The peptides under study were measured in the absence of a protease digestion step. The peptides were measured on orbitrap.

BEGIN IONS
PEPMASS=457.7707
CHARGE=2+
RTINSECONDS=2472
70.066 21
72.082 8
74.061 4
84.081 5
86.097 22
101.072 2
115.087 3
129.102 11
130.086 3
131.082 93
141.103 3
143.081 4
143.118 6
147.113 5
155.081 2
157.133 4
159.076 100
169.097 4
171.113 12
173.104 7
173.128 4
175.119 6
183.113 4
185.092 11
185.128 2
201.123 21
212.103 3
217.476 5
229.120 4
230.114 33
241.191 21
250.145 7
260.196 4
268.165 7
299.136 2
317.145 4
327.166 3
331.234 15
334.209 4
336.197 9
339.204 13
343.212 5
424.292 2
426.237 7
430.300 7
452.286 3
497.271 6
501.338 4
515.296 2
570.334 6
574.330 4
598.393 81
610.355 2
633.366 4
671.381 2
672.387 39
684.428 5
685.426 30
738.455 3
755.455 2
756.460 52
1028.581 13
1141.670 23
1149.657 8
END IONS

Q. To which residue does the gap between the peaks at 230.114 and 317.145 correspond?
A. Difference 87.031, in line with serine (S) (residue mass 87.032).

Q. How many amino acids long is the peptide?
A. The peptide has 10 residues.

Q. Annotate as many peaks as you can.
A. y1 +K (147.113), y2 +L (260.196), y3 +A (331.234), y4 +V (430.300), y5 +A (501.338), y6 +P (598.393), y7 +S (685.426), y7 2+ (343.212), y8 +A (756.460), b2 +SA (159.076), b3 +A (230.114), b4 +S (317.145), y1-H2O (129.102), y1-NH3 (130.086), y7-H2O 2+ (334.209), y8-H2O (738.455), b3-H2O (212.103), b4-H2O (299.136), a2 (131.082), int. AA-CO (115.087), int. PA-CO (141.103), int. AA (143.081), int. AV-CO (143.118), int. AL-CO (157.133), int. PA (169.097), int. AV (171.113), int. SP (185.092), int. AL (185.128), int. PAV (268.165), int. AASP (327.166), int. PAVA (339.204), int. PAVAL (452.286), imm. P (70.066), imm. V (72.082), imm. K-NH3 (84.081), imm. L/I (86.097)

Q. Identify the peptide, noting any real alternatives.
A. {"SAASPAVALK": 0.99}

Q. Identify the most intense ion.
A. The annotation at m/z 159.076 is b2, which stands for the first 2 residues (SA), charge 1+.

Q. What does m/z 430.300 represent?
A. m/z 430.300 is identified as y4, representing the last 4 residues (VALK), charge 1+.

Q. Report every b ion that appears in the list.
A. b2, b3 and b4.

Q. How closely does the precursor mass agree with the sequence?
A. theoretical_mz=457.7689; error=+3.9 ppm.